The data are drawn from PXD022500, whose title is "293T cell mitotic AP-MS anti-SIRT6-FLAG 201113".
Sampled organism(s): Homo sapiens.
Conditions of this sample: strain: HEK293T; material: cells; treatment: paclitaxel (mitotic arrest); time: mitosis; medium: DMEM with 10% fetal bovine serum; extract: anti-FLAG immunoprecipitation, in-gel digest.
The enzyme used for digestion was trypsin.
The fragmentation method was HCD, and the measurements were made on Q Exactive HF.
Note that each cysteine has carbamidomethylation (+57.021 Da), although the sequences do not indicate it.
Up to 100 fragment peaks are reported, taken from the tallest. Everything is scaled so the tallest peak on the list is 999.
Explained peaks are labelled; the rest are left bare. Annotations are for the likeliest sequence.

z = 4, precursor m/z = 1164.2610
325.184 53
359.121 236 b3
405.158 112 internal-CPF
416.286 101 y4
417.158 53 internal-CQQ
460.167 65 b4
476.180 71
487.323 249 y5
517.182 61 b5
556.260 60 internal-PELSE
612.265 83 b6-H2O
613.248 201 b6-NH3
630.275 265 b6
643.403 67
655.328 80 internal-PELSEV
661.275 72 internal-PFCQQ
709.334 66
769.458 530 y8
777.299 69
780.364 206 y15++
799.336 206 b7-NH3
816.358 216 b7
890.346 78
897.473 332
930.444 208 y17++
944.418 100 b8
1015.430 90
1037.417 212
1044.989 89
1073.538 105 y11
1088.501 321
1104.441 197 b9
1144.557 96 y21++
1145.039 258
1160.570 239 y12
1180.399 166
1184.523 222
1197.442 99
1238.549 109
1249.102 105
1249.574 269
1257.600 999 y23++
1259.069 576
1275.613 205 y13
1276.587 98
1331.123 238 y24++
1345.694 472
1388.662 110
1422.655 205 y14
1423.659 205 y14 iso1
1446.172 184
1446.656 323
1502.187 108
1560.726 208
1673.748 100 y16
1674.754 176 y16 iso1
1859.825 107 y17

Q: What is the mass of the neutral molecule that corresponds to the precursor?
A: The m/z less the proton mass (1.00728), all multiplied by 4, is 4653.015 Da.

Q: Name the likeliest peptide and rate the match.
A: NDETGLWQCPFCQQDNFPELSEVWNHFDSGSCPGQAIGVK [99%]

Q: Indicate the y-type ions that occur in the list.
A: y4, y5, y8, y11, y12, y13, y14, y15, y16, y17, y21, y23 and y24.

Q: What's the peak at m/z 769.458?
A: The ion y8 accounts for m/z 769.458: the last 8 residues (PGQAIGVK), charge 1+.

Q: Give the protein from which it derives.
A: Transcription elongation factor SPT6 (SUPT6H, Q7KZ85), residues 1190 to 1229.